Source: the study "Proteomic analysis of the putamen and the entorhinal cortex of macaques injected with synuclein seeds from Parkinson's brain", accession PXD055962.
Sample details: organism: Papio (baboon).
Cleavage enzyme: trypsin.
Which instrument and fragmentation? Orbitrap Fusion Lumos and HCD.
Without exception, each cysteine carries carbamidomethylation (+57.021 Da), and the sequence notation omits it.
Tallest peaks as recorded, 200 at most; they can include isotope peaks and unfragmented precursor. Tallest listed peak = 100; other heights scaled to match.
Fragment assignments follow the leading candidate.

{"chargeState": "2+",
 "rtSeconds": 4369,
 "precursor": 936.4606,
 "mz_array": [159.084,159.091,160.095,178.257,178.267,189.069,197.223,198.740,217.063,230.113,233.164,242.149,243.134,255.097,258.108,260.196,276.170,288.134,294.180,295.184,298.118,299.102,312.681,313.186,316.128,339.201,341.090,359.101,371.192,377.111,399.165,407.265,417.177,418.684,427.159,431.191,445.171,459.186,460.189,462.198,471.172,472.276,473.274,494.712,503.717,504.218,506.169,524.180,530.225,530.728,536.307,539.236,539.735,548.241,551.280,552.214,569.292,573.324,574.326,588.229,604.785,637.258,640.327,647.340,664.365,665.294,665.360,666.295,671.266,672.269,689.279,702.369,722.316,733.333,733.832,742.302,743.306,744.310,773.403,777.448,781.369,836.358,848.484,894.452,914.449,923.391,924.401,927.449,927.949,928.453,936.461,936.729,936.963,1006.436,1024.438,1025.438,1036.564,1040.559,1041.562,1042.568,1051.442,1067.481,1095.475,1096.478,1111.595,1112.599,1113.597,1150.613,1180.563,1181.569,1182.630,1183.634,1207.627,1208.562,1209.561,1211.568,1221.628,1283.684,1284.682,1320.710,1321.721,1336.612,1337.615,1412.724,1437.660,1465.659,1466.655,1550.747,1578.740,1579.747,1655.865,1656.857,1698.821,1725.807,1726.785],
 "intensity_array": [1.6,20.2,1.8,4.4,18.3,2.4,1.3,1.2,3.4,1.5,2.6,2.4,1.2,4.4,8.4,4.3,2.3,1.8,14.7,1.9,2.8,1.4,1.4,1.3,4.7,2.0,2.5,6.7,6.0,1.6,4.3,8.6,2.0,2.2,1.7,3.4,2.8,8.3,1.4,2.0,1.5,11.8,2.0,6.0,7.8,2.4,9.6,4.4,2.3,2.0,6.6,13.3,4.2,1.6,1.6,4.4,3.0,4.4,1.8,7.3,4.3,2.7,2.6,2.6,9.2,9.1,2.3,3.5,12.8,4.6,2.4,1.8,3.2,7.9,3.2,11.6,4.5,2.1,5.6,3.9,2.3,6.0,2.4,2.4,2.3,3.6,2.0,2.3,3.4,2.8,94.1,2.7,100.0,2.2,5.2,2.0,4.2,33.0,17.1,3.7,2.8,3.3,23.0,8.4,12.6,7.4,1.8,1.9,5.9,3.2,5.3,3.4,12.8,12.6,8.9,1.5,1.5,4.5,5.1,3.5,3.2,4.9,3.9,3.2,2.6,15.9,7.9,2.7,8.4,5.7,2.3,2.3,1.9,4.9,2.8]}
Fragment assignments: 276.170 -> y2-H2O, 294.180 -> y2, 295.184 -> y2 isotope, 551.280 -> y4, 647.340 -> y5-NH3, 664.365 -> y5, 777.448 -> y6, 927.449 -> precursor-H2O++, 927.949 -> precursor-NH3++, 928.453 -> precursor-NH3++ isotope, 936.461 -> precursor++, 936.963 -> precursor++ isotope, 1067.481 -> a10, 1095.475 -> b10, 1096.478 -> b10 isotope, 1180.563 -> a11, 1181.569 -> a11 isotope, 1208.562 -> b11, 1209.561 -> b11 isotope, 1550.747 -> a14, 1578.740 -> b14, 1579.747 -> b14 isotope, 1725.807 -> b15
Proposed peptide: AESM[Oxidation]FTNAVQILEQFK
Posterior probability: 80%
Next best: none close
Measured neutral mass: 1870.907 Da